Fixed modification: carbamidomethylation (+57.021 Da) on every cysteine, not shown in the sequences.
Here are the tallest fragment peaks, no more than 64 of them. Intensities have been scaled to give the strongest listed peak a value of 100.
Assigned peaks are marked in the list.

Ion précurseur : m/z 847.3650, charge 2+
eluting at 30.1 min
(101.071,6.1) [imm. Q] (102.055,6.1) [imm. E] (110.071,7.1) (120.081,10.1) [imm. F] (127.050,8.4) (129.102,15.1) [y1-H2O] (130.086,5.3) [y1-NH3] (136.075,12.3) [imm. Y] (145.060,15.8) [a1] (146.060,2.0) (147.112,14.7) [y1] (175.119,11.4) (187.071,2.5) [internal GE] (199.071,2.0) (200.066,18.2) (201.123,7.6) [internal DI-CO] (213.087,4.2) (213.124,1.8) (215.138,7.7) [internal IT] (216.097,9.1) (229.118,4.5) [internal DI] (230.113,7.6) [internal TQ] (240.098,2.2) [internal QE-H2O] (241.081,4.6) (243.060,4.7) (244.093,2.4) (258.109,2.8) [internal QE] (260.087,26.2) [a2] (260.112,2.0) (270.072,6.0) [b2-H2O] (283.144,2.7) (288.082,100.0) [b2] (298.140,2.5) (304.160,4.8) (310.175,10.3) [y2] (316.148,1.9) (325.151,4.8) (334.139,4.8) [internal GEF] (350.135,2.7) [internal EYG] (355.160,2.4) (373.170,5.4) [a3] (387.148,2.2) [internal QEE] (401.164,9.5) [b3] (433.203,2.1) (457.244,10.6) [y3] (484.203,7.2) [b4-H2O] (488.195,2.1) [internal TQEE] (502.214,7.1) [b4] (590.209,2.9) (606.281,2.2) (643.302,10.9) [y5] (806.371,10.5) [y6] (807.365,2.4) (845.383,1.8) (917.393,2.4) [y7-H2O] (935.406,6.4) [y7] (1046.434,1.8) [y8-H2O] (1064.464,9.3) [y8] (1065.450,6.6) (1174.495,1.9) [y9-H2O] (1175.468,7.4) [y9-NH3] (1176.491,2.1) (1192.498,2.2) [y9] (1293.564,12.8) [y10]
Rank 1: (carb)-EDITQEEYGEFYK
Estimated confidence: very high
Runners-up: n/a
Calculated monoisotopic mass: 1692.7155 Da
Matched intensity: 76%
From protein: Putative heat shock protein HSP 90-beta 2 (HSP90AB2P, Q58FF8)
Position in protein: 216-228
Measured neutral mass: 1692.715 Da
Order not fixed by the main ion series: E1-D2, G9-E10

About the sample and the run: Source organism: Homo sapiens. Sample conditions: run type: fraction series; material: post-mortem brain tissue; clinical group: dementia; fraction: ERLIC fraction 17. The data were collected using HCD fragmentation.